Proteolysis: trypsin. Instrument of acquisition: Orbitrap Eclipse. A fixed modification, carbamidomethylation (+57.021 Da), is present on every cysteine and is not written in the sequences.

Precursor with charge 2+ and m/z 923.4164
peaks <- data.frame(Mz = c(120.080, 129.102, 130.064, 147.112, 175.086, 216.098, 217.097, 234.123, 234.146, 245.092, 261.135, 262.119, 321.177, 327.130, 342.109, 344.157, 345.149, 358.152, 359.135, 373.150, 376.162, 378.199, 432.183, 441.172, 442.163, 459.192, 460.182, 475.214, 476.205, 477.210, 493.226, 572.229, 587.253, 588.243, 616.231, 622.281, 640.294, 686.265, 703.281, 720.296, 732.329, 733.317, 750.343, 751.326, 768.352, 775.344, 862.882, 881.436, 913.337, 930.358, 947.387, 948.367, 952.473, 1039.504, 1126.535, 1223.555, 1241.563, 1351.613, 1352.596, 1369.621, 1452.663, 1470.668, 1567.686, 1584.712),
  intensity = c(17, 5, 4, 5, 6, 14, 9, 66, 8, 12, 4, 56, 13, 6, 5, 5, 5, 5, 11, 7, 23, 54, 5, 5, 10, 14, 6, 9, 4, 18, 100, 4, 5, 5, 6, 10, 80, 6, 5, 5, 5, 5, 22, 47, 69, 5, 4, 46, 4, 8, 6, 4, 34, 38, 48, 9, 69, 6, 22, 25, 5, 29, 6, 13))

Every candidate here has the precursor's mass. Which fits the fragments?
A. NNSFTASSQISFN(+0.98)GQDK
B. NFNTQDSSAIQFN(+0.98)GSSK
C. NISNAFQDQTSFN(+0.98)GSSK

Choice B (NFNTQDSSAIQFN(+0.98)GSSK). Count the b and y ions that match: 2 for A, 19 for B and 6 for C.

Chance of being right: 0.99
Annotated peaks: 120.080 -> immonium F, 129.102 -> y1-H2O, 147.112 -> y1, 216.098 -> int. NT, 234.123 -> a2, 234.146 -> y2, 245.092 -> b2-NH3, 262.119 -> b2, 321.177 -> y3, 344.157 -> int. NTQ, 358.152 -> b3-H2O, 359.135 -> b3-NH3, 376.162 -> b3, 378.199 -> y4, 460.182 -> b4-NH3, 475.214 -> y5-H2O, 477.210 -> b4, 493.226 -> y5, 587.253 -> b5-H2O, 588.243 -> b5-NH3, 622.281 -> y6-H2O, 640.294 -> y6, 720.296 -> b6, 750.343 -> y7-H2O, 751.326 -> y7-NH3, 768.352 -> y7, 881.436 -> y8, 947.387 -> b9-H2O, 948.367 -> b9-NH3, 952.473 -> y9, 1039.504 -> y10, 1126.535 -> y11, 1223.555 -> y12-H2O, 1241.563 -> y12, 1351.613 -> y13-H2O, 1352.596 -> y13-NH3, 1369.621 -> y13, 1452.663 -> y14-H2O, 1470.668 -> y14, 1567.686 -> y15-NH3, 1584.712 -> y15